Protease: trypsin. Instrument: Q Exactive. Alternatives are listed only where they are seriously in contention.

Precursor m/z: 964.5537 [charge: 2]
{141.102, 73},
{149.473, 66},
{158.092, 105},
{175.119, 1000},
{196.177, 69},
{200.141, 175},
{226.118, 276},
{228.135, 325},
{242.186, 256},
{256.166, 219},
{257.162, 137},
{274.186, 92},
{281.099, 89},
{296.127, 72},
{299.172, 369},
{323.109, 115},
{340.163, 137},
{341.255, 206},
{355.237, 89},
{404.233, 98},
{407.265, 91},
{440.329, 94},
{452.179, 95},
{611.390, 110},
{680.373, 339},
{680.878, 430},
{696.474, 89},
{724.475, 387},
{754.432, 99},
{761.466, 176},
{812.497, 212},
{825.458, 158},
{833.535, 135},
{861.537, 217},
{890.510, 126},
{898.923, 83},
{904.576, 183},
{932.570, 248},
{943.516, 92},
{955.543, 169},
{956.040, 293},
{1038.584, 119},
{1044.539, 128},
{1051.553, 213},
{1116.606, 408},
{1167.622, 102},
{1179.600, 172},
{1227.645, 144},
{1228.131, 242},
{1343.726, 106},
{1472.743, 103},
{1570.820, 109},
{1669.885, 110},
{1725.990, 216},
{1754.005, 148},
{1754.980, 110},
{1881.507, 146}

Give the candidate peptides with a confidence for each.
LKVVESRPEENLLFVR - very high

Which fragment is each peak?
- y1, 175.119
- y2, 274.186
- y6, 761.466
- y7, 890.510
- y9, 1116.606
- y11^2, 680.373
- b2, 242.186
- b3, 341.255
- b4, 440.329
- b7, 812.497
- b9, 1038.584
- b10, 1167.622
- b13^2, 754.432
- b15, 1754.005
- y1-NH3, 158.092
- y2-NH3, 257.162
- y3-NH3, 404.233
- y13-NH3, 1570.820
- y14-NH3, 1669.885
- a15, 1725.990
- parent-H2O^2, 955.543
- parent-NH3^2, 956.040
- NL-CO internal, 200.141
- NL internal, 228.135
- y11^2 13C, 680.878

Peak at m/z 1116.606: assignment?
m/z 1116.606 is assigned as y9, that is, the last 9 residues (PEENLLFVR), charge 1+.